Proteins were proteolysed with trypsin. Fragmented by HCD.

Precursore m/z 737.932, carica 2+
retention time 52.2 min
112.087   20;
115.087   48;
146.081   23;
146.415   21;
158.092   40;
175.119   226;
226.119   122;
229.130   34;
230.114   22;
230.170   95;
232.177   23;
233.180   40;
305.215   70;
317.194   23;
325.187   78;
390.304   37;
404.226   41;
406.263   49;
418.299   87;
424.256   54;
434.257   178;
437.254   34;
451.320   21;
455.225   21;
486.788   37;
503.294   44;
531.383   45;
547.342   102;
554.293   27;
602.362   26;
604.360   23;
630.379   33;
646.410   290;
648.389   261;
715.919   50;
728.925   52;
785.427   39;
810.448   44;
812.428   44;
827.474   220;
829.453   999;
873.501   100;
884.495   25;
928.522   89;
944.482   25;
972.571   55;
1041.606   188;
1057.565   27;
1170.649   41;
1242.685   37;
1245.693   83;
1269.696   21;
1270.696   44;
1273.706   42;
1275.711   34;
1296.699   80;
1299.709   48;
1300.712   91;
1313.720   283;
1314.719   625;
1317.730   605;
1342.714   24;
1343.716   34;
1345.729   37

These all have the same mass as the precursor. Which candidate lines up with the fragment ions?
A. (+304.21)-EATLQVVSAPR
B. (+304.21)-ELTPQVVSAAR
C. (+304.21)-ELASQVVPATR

Candidate B.

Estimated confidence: high
Matched peaks:
112.09: Imm-R-NH3
158.09: y1-NH3
175.12: y1
229.13: y2-NH3
230.11: internal SAA
305.22: tag ion
317.19: y3
325.19: internal PQV
404.23: y4
406.26: a1
424.26: internal PQVV
434.26: b1
503.29: y5
547.34: b2
602.36: y6
630.38: b3-H2O
648.39: b3
728.93: precursor-H2O^2
810.45: y8-NH3
827.47: y8
873.50: b5
928.52: y9
972.57: b6
1041.61: y10